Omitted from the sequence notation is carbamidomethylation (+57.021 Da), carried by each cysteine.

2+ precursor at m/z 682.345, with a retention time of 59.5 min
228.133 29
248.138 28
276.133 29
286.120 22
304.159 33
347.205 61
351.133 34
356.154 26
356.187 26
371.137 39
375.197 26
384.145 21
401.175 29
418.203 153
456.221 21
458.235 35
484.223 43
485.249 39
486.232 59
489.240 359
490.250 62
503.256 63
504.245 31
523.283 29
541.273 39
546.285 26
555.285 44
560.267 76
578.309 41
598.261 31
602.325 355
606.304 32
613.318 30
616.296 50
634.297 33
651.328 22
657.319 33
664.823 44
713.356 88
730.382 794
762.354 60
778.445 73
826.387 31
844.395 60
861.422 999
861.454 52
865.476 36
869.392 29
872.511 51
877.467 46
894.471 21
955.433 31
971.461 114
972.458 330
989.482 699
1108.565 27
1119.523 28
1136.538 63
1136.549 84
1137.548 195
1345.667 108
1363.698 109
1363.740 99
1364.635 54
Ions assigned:
  304.16 y2+ +ER
  418.20 y3+ +N
  489.24 y4+ +A
  602.33 y5+ +I
  730.38 y6+ +Q
  861.42 y7+ +M
  989.48 y8+ +Q
  1136.55 y9+ +F
  228.13 b3+ +GGL
  375.20 b4+ +F
  503.26 b5+ +Q
  634.30 b6+ +M
  762.35 b7+ +Q
  401.18 y3-NH3+
  713.36 y6-NH3+
  844.40 y7-NH3+
  971.46 y8-H2O+
  972.46 y8-NH3+
  1119.52 y9-NH3+
  560.27 y9-NH3++
  485.25 b5-H2O+
  486.23 b5-NH3+
  616.30 b6-H2O+
  347.21 a4+
  606.30 a6+
  248.14 internal-FQ-CO
  276.13 internal-FQ
First choice: GGLFQMQIANER, probability 0.99
PTMs: none | Intensity explained: 73%

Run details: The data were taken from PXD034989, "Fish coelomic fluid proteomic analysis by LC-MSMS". The enzyme used for digestion was trypsin. The measurements were made on timsTOF Pro.